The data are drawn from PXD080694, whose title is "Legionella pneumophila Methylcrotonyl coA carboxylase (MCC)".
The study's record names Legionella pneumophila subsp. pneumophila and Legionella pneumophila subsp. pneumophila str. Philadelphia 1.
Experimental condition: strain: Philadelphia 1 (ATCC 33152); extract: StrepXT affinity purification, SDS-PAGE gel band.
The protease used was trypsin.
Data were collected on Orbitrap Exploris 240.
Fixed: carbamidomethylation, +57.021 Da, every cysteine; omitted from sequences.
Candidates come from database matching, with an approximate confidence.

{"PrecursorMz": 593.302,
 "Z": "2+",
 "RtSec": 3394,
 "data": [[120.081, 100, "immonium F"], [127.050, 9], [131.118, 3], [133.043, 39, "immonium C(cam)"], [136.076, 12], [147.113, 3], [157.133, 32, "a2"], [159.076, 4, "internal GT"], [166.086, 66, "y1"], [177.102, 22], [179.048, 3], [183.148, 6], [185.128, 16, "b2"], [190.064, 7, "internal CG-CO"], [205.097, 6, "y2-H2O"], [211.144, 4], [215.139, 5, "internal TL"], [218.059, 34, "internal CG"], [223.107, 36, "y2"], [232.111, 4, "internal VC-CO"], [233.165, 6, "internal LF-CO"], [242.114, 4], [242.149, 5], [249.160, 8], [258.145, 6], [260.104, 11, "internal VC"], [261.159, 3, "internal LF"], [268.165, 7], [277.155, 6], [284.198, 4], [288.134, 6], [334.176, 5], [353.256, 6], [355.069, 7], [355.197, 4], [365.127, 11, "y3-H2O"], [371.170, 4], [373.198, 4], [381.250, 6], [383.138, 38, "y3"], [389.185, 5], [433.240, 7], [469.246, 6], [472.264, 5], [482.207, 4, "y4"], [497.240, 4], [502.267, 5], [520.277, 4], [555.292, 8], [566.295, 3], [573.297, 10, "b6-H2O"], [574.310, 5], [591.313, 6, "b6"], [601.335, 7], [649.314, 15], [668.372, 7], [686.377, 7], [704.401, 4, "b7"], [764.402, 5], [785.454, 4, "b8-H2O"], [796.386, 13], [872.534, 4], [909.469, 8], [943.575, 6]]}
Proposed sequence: ALFGTTLVCGF (0.99)
Molecular formula: C55H84N12O15S | Bonds covered: 6 of 10 | Source protein: Propionyl CoA carboxylase beta subunit (lpg1827, Q5ZUH1) | Location: 321-331 | Neutral mass: 1184.589 Da | Cleavage: one end was not made by the enzyme